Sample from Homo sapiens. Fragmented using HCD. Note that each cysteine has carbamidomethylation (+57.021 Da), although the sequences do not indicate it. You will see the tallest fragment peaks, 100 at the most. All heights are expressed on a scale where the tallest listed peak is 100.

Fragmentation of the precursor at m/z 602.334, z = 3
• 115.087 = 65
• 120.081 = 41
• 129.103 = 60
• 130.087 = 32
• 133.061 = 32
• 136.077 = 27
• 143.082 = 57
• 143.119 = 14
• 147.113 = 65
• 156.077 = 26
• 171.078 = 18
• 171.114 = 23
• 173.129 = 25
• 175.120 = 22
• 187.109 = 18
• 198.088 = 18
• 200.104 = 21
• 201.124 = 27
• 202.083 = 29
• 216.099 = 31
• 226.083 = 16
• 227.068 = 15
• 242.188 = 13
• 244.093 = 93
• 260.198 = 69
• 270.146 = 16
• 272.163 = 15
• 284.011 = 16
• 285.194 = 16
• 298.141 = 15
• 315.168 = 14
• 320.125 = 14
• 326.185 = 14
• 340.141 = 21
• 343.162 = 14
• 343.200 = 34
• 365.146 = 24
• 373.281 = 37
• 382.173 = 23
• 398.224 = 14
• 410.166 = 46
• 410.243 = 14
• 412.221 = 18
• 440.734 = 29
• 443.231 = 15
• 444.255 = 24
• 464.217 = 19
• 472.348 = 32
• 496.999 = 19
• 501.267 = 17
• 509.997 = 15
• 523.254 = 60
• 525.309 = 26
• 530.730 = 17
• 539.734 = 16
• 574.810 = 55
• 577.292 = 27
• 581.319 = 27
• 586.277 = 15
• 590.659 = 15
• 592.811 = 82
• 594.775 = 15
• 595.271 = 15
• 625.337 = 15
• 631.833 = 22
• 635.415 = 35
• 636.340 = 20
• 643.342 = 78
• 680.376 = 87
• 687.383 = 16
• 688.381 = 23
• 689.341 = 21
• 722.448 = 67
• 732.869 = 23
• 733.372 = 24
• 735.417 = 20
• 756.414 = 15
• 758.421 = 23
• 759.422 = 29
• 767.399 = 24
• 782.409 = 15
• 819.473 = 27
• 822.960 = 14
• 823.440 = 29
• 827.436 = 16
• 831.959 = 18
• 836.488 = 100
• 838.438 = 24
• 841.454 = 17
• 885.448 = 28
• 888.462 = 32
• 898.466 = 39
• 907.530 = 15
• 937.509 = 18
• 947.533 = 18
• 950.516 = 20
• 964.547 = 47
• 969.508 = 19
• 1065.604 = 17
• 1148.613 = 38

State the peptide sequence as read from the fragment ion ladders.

At charge 3+, a precursor m/z of 602.334 gives a neutral mass of 1803.980 Da.

With water plus a proton (19.018) as the starting point, the y ladder from the C-terminus reads:
y1 147.113: +128.095 = K
y2 260.198: +113.085 = L/I
y3 373.281: +113.083 = L/I
y4 472.348: +99.067 = V
y5 635.415: +163.067 = Y
y6 722.448: +87.033 = S
y7 836.488: +114.040 = N
y8 907.530: +71.042 = A
y9 964.547: +57.017 = G
y10 1065.604: +101.057 = T
MH+ minus the last y ion: 739.38 = an open gap

Series: b; read from: N-terminus; start: a proton (1.007):
b2 143.082: +142.075 = perhaps A + A
b3 200.104: +57.022 = G
b 643.342: +443.238 = an open gap
b 841.454: +198.112 = a gap consistent with P + T
b 898.466: +57.012 = G
b 969.508: +71.042 = A

Given the precursor mass, the b ion at 643.342 and the y ion at 1065.604 break bonds that are 97.05 apart: P

Putting the steps together: <142.075>G<443.238>PTGANSYVLLK. This is not a full sequence. L is written for L/I.

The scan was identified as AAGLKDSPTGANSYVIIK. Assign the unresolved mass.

AA accounts for the 142.075 gap (calc. 142.074).
LKDS accounts for the 443.238 gap (calc. 443.238).
The peptide's calculated mass is 1803.973 Da.

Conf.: 99%
Fragment annotation:
m/z 115.087: a2+
m/z 129.103: y1-H2O+
m/z 130.087: y1-NH3+
m/z 136.077: imm(Y)
m/z 143.082: b2+
m/z 147.113: y1+
m/z 200.104: b3+
m/z 242.188: y2-H2O+
m/z 260.198: y2+
m/z 270.146: b6-NH3++
m/z 343.162: internal-SPTG
m/z 365.146: internal-NSY
m/z 373.281: y3+
m/z 412.221: b9-H2O++
m/z 440.734: b10-H2O++
m/z 464.217: internal-NSYV
m/z 472.348: y4+
m/z 625.337: y12++
m/z 635.415: y5+
m/z 643.342: b7+
m/z 722.448: y6+
m/z 819.473: y7-NH3+
m/z 822.960: y16-H2O++
m/z 823.440: b9-H2O+
m/z 831.959: y16++
m/z 836.488: y7+
m/z 841.454: b9+
m/z 898.466: b10+
m/z 907.530: y8+
m/z 947.533: y9-NH3+
m/z 964.547: y9+
m/z 969.508: b11+
m/z 1065.604: y10+